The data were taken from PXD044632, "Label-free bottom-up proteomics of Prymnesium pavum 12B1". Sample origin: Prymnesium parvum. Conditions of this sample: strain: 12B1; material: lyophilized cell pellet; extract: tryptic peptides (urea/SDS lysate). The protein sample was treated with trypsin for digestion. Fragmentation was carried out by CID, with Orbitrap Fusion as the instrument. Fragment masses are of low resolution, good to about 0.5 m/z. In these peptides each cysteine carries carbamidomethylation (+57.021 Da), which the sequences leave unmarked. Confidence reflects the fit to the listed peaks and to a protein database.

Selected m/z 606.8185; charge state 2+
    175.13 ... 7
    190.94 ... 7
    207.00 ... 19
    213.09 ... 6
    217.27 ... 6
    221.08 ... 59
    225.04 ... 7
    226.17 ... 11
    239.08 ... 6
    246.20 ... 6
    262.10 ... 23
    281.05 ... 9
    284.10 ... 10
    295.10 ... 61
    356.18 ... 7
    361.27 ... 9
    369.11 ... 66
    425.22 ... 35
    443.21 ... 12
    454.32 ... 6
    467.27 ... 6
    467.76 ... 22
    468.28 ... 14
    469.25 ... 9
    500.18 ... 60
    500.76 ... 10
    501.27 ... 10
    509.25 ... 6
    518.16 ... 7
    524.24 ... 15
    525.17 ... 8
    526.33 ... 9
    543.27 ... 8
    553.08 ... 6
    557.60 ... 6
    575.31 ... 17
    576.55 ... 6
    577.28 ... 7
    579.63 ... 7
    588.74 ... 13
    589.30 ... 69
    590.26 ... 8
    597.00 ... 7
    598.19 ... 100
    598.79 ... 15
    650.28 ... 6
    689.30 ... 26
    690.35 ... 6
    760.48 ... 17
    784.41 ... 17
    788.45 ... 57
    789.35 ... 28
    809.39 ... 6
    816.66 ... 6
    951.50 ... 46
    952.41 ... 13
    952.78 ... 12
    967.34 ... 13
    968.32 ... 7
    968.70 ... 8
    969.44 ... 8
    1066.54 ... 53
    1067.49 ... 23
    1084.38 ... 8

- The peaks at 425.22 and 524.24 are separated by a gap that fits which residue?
  For a gap of 99.02, the match is valine (V), with residue mass 99.07.

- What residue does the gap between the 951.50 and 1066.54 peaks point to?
  Delta = 115.04; match: aspartate (D) (residue mass 115.03).

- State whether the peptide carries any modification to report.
  No, there is none to report.

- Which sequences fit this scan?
    RQALGYVYDK - 99%

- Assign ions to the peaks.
  p-H2O++ (598.19), b7+ (788.45), b9+ (1066.54), b8+ (951.50), y3+ (425.22), b7+ iso1 (789.35), b6+ (689.30), b9+ iso1 (1067.49), y2+ (262.10), a7+ (760.48), y4+ (524.24), b8+ iso1 (952.41), b5+ (526.33), b4+ (469.25), b3+ (356.18), b6+ iso1 (690.35), b5-NH3+ (509.25)

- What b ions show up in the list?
  b3, b4, b5, b6, b7, b8 and b9.

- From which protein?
  Large ribosomal subunit protein bL17c (AB1Y20_016453, A0AB34IF81), residues 104 to 113.